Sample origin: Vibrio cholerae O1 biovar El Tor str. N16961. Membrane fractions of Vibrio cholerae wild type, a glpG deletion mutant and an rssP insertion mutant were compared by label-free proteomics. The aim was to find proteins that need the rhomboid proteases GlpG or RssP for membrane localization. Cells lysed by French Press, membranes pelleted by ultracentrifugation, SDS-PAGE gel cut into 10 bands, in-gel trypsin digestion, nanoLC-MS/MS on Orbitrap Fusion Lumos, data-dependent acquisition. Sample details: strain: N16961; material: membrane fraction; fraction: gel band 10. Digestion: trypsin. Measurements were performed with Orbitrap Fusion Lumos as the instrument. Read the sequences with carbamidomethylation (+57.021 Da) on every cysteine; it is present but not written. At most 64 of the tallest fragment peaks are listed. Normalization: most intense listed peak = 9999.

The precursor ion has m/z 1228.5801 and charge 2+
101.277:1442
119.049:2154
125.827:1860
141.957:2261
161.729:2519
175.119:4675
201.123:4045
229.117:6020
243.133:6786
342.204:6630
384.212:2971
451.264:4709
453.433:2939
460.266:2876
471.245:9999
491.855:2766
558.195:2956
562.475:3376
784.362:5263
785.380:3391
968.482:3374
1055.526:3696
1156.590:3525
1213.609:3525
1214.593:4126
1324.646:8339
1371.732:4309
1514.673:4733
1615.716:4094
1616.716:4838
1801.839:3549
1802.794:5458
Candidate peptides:
- DILELAGETGDEGTSALMSDYIR 0.99
Mods: none; Elemental formula: C103H166N26O41S; Calculated mass: 2455.1424 Da; Precursor mass error: +1.3 ppm; Explained intensity: 52%; Bond coverage: 10 of 22; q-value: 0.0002; From protein: DPS family protein (VC_0139, Q9KVK4); Residues: 120-142; Order taken from the database: D1-I2, L5-E8, G10-T14, A16-L17, M18-D20, Y21-I22
Interpreted peaks: b_4+ = 471.245, internal-LE = 243.133, b_3+ = 342.204, b_2+ = 229.117, y_6+ = 784.362, y_15+ 13C = 1616.716, y_14+ = 1514.673, y_3+ = 451.264, y_1+ = 175.119, y_15+ = 1615.716, a_2+ = 201.123, y_9+ = 1055.526, y_8+ = 968.482